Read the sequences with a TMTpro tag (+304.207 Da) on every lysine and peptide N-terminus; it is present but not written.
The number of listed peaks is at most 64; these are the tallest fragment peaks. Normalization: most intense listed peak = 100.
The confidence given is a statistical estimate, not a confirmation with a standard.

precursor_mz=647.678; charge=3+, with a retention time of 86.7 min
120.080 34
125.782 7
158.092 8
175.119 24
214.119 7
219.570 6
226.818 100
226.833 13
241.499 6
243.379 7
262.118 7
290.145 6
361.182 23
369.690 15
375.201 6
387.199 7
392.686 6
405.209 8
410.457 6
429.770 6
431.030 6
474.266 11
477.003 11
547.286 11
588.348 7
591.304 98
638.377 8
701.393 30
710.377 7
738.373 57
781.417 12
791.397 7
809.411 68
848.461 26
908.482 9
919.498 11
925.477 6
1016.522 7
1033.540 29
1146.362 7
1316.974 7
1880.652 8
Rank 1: NGDFAVNAFNLIADR, probability 0.99
Mods: only the fixed ones; Calculated mass: 1940.0077 Da; Intensity explained: 66%; Cleavages seen: 11 of 14; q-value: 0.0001; Protein match: Phosphoglycerol transferase (Bd2574, Q6MK39); Position in protein: 634-648; Species: Bdellovibrio bacteriovorus; Observed mass: 1940.012 Da
Assignments: imm. F = 120.080, y1-NH3 = 158.092, y1 = 175.119, int(VN) = 214.119, int(FN) = 262.118, y2 = 290.145, y3 = 361.182, int(FNL) = 375.201, y4 = 474.266, b3 = 591.304, y6 = 701.393, a4 = 710.377, b4 = 738.373, a5 = 781.417, b5-H2O = 791.397, b5 = 809.411, y7 = 848.461, b6 = 908.482, y8 = 919.498, y9-NH3 = 1016.522, y9 = 1033.540

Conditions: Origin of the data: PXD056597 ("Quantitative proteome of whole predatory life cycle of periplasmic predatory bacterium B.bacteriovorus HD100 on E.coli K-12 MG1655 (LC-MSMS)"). Source species: Bdellovibrio bacteriovorus HD100. The sample: strain: HD100 and K-12 MG1655; material: cell pellet; genotype: wild type; medium: Ca/HEPES buffer. Protease for the digest: trypsin. The instrument was Orbitrap Fusion Lumos.